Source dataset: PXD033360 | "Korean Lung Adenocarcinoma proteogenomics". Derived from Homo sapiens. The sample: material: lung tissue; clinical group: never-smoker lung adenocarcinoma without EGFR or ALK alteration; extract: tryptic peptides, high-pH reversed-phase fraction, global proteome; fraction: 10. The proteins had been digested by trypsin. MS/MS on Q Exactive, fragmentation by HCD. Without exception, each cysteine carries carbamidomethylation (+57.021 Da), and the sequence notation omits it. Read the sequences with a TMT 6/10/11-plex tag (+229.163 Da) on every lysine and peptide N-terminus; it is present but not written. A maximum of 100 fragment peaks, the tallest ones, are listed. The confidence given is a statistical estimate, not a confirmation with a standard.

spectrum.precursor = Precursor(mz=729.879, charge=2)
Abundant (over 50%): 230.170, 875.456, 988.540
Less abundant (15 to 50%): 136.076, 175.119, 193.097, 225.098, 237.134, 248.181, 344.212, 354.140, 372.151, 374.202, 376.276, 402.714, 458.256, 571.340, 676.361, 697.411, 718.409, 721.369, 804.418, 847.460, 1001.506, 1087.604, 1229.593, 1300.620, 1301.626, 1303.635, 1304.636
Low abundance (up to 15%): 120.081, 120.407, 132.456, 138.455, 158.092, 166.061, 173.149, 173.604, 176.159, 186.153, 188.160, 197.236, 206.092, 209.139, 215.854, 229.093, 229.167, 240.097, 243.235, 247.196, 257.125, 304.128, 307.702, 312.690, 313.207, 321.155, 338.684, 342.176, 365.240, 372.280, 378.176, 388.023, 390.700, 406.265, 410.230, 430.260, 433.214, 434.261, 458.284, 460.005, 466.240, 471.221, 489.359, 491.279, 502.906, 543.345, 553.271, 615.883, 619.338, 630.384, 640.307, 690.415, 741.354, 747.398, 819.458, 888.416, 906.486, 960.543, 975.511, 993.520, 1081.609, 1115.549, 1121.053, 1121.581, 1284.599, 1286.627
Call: NNLFTSSAGYR
Est. probability: 0.99
Formula: C61[13C]4H100N17[15N]O20 | Calculated mass: 1457.7466 Da | Explained intensity: 36% | Taxon: Homo sapiens
Explained peaks: 120.081 is imm. F, 136.076 is imm. Y, 158.092 is y1-NH3, 175.119 is y1, 230.170 is tag ion, 321.155 is y2-NH3, 344.212 is b1, 378.176 is y3-NH3, 430.260 is a2, 458.256 is b2, 466.240 is y4, 543.345 is a3, 553.271 is y5, 571.340 is b3, 640.307 is y6, 690.415 is a4, 718.409 is b4, 721.369 is p-NH3++, 741.354 is y7, 819.458 is b5, 888.416 is y8, 906.486 is b6, 975.511 is b7-H2O, 993.520 is b7, 1001.506 is y9, 1115.549 is y10, 1121.581 is b9